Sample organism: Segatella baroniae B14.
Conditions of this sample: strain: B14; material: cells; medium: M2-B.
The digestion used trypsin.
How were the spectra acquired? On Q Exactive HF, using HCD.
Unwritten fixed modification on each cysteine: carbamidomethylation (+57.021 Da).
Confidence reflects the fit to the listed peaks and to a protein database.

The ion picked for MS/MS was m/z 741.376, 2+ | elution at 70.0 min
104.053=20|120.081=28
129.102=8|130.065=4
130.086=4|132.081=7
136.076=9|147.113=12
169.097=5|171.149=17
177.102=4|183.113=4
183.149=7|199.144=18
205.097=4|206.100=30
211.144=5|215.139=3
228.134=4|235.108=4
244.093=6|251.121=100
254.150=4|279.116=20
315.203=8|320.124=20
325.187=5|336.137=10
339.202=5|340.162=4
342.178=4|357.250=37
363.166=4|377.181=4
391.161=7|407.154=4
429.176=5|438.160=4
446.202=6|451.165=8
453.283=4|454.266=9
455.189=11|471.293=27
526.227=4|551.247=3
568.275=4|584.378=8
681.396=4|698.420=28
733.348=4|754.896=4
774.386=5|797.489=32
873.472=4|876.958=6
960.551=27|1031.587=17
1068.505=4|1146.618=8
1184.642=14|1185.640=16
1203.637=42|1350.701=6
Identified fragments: 147.113 -> y1 +K, 357.250 -> y3 +PI, 471.293 -> y4 +N, 584.378 -> y5 +I, 698.420 -> y6 +N, 797.489 -> y7 +V, 960.551 -> y8 +Y, 1031.587 -> y9 +A, 1146.618 -> y10 +D, 1203.637 -> y11 +G, 1350.701 -> y12 +F, 279.116 -> b2 +MF, 336.137 -> b3 +G, 451.165 -> b4 +D, 129.102 -> y1-H2O, 130.086 -> y1-NH3, 453.283 -> y4-H2O, 454.266 -> y4-NH3, 681.396 -> y6-NH3, 251.121 -> a2, 177.102 -> internal-FG-CO, 183.149 -> internal-PI-CO, 205.097 -> internal-FG, 211.144 -> internal-PI, 228.134 -> internal-NI, 235.108 -> internal-AY, 244.093 -> internal-GDA, 320.124 -> internal-FGD, 325.187 -> internal-INP, 342.178 -> internal-NIN, 377.181 -> internal-YVN, 391.161 -> internal-FGDA, 407.154 -> internal-GDAY, 104.053 -> imm. M, 120.081 -> imm. F, 136.076 -> imm. Y
First choice: MFGDAYVNINPIK - very strong, 99%
PTMs: none
Theoretical neutral mass: 1480.7384 Da
Intensity explained: 73%
Organism: Segatella baroniae
Measured neutral mass: 1480.737 Da